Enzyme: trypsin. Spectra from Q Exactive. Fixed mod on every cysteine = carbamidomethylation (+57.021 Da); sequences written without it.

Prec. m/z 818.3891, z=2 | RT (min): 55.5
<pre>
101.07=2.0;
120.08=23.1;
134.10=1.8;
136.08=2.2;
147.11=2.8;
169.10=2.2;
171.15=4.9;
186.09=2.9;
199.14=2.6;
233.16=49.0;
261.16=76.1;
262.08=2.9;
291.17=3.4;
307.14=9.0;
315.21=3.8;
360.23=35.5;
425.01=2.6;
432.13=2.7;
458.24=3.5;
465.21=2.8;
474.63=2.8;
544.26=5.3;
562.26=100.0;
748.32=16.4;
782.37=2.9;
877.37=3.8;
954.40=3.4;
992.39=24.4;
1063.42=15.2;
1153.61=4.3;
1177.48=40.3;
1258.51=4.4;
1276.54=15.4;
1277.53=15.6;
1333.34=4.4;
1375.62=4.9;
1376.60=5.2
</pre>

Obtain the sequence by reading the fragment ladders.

The precursor ion at m/z 818.3891 carries charge 2+, so its neutral mass is 1634.764 Da.

The y ladder begins at 19.018 (water plus a proton) and is read from the C-terminus:
y1 147.11: +128.09 = K
y2 307.14: +160.03 = C(+57.02)
y4 465.21: +158.07 = a gap consistent with A + S, or G + T
y5 562.26: +97.05 = P
y? 748.32: +186.06 = a gap consistent with W, or A + D, or E + G
y? 877.37: +129.05 = E
y? 992.39: +115.02 = D
y? 1063.42: +71.03 = A
y? 1177.48: +114.06 = N
y? 1276.54: +99.06 = V
y? 1375.62: +99.08 = V
Difference between MH+ and the last y ion: 260.15 = a gap consistent with F + L/I

b-ion series, N-terminus onward, starting at 1.007 (a proton):
b2 261.16: +260.15 = a gap consistent with F + L/I
b3 360.23: +99.07 = V

These steps get as far as (260.15 Da)VVNADE(186.06 Da)P(158.07 Da)CK, leaving the gaps open.

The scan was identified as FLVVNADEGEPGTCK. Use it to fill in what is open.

FL weighs 260.152, for the gap of 260.15.
GE weighs 186.064, for the gap of 186.06.
GT weighs 158.069, for the gap of 158.07.
Peptide mass: 1634.761 Da (calculated).

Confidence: firm, 99%
Marked peaks:
| m/z | ion |
|---|---|
| 147.11 | y1+ +K |
| 307.14 | y2+ +C |
| 465.21 | y4+ +GT |
| 562.26 | y5+ +P |
| 748.32 | y7+ +GE |
| 877.37 | y8+ +E |
| 992.39 | y9+ +D |
| 1063.42 | y10+ +A |
| 1177.48 | y11+ +N |
| 1276.54 | y12+ +V |
| 1375.62 | y13+ +V |
| 261.16 | b2+ +FL |
| 360.23 | b3+ +V |
| 544.26 | y5-H2O+ |
| 1258.51 | y12-H2O+ |
| 233.16 | a2+ |
| 171.15 | VV-CO internal |
| 186.09 | NA internal |
| 199.14 | VV internal |
| 262.08 | TC internal |
| 120.08 | imm F |